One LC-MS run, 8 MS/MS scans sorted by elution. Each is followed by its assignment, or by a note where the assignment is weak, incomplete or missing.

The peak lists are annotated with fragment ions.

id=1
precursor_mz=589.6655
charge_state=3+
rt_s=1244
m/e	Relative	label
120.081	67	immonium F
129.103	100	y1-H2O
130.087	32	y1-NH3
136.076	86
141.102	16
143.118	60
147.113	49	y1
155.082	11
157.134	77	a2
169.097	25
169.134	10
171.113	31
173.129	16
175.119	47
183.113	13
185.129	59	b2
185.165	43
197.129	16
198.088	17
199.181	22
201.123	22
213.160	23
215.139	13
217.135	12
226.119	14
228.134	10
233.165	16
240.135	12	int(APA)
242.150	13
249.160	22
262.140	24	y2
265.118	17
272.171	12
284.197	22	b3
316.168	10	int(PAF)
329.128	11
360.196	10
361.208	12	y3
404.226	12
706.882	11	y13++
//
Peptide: ALVAPAFAHTSQVLVDK
P(correct): 90%
Competing matches: -
Modifications: none
Formula: C81H131N21O23
Share of listed intensity explained: 43%
Specificity: one end was not made by the enzyme

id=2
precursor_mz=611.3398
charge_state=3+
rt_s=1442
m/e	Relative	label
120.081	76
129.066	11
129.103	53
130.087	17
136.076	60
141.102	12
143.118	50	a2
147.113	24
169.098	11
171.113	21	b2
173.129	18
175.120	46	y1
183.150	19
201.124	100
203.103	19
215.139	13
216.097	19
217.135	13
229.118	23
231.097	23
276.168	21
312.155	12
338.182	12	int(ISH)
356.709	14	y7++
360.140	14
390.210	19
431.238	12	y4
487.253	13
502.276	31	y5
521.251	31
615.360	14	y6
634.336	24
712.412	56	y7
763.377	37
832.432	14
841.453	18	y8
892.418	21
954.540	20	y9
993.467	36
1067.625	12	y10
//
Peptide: AVQEISHLIEPLANAAR
P(correct): 99%
Competing matches: -
Modifications: none
Formula: C80H134N24O25
Share of listed intensity explained: 29%
Specificity: one end was not made by the enzyme

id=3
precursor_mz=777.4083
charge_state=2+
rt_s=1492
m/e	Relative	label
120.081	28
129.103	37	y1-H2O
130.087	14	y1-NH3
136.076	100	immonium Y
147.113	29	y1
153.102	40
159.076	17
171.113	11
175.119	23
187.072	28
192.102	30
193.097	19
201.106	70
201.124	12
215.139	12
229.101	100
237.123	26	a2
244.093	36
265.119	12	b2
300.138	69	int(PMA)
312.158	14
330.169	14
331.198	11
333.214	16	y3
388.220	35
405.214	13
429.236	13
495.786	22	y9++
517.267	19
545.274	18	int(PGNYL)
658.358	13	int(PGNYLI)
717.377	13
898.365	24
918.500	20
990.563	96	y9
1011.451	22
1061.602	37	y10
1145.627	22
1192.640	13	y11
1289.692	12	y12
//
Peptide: YTPMAPGNYLISVK
P(correct): 90%
Competing matches: -
Modifications: none
Formula: C72H112N16O20S
Share of listed intensity explained: 44%
Specificity: one end was not made by the enzyme

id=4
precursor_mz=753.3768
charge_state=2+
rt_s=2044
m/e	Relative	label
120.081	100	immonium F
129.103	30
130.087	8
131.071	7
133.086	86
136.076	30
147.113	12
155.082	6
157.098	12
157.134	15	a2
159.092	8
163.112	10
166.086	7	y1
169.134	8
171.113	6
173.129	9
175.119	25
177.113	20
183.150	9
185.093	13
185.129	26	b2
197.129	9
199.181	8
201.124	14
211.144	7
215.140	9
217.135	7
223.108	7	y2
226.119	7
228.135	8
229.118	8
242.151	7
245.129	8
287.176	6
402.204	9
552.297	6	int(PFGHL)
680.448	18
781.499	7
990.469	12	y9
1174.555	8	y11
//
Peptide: LAFPSPFGHLSEGF
P(correct): 85%
Competing matches: other (15%)
Modifications: none
Formula: C73H100N16O19
Share of listed intensity explained: 30%
Specificity: one end was not made by the enzyme

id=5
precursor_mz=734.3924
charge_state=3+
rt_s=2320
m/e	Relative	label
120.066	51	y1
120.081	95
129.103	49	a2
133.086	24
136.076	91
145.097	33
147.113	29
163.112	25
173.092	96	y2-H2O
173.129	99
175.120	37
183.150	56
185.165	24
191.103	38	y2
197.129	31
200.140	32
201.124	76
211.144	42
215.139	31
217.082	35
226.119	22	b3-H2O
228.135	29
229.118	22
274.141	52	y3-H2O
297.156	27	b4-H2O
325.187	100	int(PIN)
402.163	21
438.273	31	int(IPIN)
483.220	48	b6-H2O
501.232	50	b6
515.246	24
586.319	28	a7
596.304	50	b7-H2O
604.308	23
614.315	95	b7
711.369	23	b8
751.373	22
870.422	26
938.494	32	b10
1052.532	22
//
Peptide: VGSAADIPINISETDLSLLTAT
P(correct): 90%
Competing matches: -
Modifications: none
Formula: C95H161N23O36
Share of listed intensity explained: 45%
Specificity: one end was not made by the enzyme

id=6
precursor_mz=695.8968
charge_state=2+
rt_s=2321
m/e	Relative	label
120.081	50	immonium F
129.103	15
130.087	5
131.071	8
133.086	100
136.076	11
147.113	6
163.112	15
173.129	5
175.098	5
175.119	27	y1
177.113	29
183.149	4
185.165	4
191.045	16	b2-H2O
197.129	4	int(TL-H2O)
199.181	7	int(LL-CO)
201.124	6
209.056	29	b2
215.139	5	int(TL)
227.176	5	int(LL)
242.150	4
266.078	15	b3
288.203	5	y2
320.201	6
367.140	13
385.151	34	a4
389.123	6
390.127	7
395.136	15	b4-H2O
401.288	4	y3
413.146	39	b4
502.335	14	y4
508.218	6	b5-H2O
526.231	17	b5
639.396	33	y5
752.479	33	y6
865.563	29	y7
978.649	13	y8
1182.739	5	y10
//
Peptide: EGGFLLLHTLLR, carrying a sodium ion in place of a proton (+21.982 Da) at an undetermined site
P(correct): 90%
Competing matches: -

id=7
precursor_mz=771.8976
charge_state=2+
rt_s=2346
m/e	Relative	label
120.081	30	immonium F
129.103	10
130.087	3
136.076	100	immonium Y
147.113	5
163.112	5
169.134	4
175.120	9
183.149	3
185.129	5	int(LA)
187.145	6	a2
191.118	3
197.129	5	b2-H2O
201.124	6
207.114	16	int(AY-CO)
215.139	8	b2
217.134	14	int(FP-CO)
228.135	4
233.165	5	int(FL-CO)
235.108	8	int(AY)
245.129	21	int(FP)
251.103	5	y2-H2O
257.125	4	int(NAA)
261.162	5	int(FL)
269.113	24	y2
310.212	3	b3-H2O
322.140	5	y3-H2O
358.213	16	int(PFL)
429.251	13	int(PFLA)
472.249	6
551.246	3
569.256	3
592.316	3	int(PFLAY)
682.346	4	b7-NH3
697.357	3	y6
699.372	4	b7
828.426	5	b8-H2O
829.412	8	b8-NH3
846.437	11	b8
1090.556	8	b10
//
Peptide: LTLDNAAFPFLAYS
P(correct): 90%
Competing matches: -
Modifications: none
Formula: C74H107N15O21
Share of listed intensity explained: 84%
Specificity: one end was not made by the enzyme

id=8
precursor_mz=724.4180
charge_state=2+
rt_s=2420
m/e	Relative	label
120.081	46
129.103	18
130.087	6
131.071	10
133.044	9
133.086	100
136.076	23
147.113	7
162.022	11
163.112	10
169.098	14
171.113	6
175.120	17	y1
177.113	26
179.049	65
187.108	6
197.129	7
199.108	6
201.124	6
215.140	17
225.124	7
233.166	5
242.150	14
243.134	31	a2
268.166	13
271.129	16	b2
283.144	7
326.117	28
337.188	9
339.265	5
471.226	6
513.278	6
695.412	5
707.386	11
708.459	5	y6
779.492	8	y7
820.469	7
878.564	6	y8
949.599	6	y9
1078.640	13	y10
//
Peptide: (+42.01)-DLVEAVAHILGIR
P(correct): 50%
Competing matches: other (50%)

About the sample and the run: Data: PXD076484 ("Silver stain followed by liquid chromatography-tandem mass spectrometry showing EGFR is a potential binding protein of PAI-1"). The sample originates from Homo sapiens. The sample: strain: Panc-1; material: pancreatic ductal adenocarcinoma cells; treatment: pull-down with bait Flag-PAI-1; extract: anti-Flag immunoprecipitate. Digestion protease: trypsin. The peptide ions were fragmented by HCD; the mass spectrometer was Q Exactive Plus.